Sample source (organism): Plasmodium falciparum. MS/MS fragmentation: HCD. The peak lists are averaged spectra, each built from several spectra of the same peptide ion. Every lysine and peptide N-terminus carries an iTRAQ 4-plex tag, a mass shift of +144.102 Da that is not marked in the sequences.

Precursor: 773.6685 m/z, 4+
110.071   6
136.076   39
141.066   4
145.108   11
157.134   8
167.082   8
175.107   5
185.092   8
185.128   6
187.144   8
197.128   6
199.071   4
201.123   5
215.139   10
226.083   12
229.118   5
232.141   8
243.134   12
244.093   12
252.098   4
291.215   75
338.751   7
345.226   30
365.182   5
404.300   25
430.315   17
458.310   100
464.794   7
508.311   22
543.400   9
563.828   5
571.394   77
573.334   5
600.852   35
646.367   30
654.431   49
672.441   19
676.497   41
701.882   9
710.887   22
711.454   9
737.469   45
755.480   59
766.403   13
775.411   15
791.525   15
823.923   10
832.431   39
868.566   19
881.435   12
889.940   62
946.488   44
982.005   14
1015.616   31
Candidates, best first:
* SILITTIENALDNEEFESHDKIK [99%]
Mods: only the fixed ones; Elemental formula: C128[13C]9H223N32[15N]3O45; Monoisotopic mass: 3090.6450 Da; Backbone bonds with an ion: 19 of 22; Residues whose order the peaks leave open: T6-E8, F16-E17
Matched peaks:
291.215,y(1)
404.300,y(2)
676.497,y(3)
338.751,y(3)++
791.525,y(4)
464.794,y(5)++
508.311,y(6)++
646.367,y(8)++
710.887,y(9)++
775.411,y(10)++
832.431,y(11)++
889.940,y(12)++
946.488,y(13)++
982.005,y(14)++
232.141,b(1)
345.226,b(2)
458.310,b(3)
571.394,b(4)
672.441,b(5)
1015.616,b(8)
563.828,y(7)-H2O++
701.882,y(9)-H2O++
766.403,y(10)-H2O++
823.923,y(11)-NH3++
881.435,y(12)-NH3++
654.431,b(5)-H2O
755.480,b(6)-H2O
868.566,b(7)-H2O
430.315,a(3)
543.400,a(4)
157.134,AL-CO internal
185.128,AL internal
187.144,IT-CO internal
197.128,IT-H2O internal
201.123,LD-CO internal
215.139,IT internal
226.083,EN-H2O internal
229.118,LD internal
243.134,IE internal
244.093,EN internal
110.071,imm H
145.108,intact tag